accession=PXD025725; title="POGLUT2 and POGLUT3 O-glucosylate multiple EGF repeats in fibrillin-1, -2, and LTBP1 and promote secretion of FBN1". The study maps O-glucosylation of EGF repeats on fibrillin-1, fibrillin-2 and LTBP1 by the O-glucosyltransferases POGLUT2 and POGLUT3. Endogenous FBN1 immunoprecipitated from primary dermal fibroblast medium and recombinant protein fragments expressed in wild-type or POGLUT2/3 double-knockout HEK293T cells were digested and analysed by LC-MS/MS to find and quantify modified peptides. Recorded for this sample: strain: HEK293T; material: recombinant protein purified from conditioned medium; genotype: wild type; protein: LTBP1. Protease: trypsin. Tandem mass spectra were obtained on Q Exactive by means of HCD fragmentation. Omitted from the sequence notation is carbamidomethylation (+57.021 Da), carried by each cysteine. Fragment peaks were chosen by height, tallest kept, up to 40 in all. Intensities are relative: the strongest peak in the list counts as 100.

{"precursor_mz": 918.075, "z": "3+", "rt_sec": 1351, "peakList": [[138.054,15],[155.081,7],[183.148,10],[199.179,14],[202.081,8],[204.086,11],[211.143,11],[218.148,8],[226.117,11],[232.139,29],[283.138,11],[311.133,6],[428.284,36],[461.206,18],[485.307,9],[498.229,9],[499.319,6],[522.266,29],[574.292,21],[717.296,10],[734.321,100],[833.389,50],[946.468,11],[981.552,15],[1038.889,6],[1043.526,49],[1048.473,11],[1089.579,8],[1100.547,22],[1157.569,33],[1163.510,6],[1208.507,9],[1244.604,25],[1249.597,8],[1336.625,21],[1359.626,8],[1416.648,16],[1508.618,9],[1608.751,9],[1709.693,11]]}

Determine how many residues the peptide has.
Its length is 27 residues.

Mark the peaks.
y2+ +GR 232.14 | y4+ +ND 461.21 | y5+ +L 574.29 | y6+ +C 734.32 | y7+ +V 833.39 | y8+ +L 946.47 | y9+ +P 1043.53 | y9++ 522.27 | y10+ +G 1100.55 | y11+ +G 1157.57 | y12+ +S 1244.60 | y13+ +D 1359.63 | y14+ +G 1416.65 | y22++ 1163.51 | b3+ +SGG 202.08 | b6+ +PQA 498.23 | b11+ 1048.47 | b12+ +C 1208.51 | b15+ +QGD 1508.62 | b18+ +SGG 1709.69 | y6-NH3+ 717.30 | int. GP 155.08 | int. PL-CO 183.15 | int. PL 211.14 | int. PQ 226.12 | int. GPQ 283.14

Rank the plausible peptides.
SGGPQANLHDACQGDSGGPLVCLNDGR [confident]

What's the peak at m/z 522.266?
m/z 522.266: y9++, the last 9 residues (PLVCLNDGR), charge 2+.

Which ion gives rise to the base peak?
m/z 734.321 is assigned as y6+, that is, the last 6 residues (CLNDGR), charge 1+.

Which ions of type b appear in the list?
b3, b6, b11, b12, b15 and b18.